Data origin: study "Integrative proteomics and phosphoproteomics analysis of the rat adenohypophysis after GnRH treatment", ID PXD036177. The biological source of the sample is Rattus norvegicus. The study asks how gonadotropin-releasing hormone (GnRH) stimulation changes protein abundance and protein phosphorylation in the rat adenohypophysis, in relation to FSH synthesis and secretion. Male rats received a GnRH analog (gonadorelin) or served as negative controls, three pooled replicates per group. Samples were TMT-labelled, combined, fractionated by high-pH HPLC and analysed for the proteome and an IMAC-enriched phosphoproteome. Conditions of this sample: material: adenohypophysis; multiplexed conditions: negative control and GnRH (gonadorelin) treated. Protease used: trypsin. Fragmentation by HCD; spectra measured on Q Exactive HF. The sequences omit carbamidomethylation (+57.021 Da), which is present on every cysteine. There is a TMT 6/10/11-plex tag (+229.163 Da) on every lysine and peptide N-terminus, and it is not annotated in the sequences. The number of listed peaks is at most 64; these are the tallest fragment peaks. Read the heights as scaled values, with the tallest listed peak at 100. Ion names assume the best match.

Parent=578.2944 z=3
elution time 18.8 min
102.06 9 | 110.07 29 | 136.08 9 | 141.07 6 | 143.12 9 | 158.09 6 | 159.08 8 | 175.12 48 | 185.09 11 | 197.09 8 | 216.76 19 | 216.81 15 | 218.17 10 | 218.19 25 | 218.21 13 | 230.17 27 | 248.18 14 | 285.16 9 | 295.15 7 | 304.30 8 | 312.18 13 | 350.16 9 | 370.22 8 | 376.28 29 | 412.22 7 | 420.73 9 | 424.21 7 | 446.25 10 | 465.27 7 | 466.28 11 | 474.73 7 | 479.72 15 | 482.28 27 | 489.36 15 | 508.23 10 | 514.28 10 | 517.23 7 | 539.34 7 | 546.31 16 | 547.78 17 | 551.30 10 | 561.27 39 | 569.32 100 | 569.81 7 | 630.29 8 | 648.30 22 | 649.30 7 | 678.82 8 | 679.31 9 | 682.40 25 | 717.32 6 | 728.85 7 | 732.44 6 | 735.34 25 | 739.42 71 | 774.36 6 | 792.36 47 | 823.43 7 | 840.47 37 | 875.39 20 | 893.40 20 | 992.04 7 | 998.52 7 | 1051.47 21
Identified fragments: y1+ +R 175.12; y2+ +H 312.18; y4+ +GL 482.28; y5+ +S 569.32; y5++ 285.16; y6+ +L 682.40; y7+ +G 739.42; y7++ 370.22; y8+ +T 840.47; y8++ 420.73; y10+ +GT 998.52; b2+ +SE 446.25; b3+ +D 561.27; b4+ +S 648.30; b5+ +S 735.34; b6+ +G 792.36; b7+ +T 893.40; b9+ +TG 1051.47; y1-NH3+ 158.09; y2-NH3+ 295.15; y5-H2O+ 551.30; y8-NH3+ 823.43; y8-NH3++ 412.22; b4-H2O+ 630.29; b5-H2O+ 717.32; b6-H2O+ 774.36; b7-H2O+ 875.39; int(GT-H2O) 141.07; int(GT) 159.08; imm. E 102.06; imm. H 110.07; whole tag 230.17
Top candidate: SEDSSGTTGLSGLHR
Estimated probability: 0.99
Mods: only the fixed ones; Elemental formula: C67[13C]4H118N21[15N]O28; Monoisotopic mass: 1731.8590 Da; Cleavages seen: 12 of 14; Neutral mass: 1731.861 Da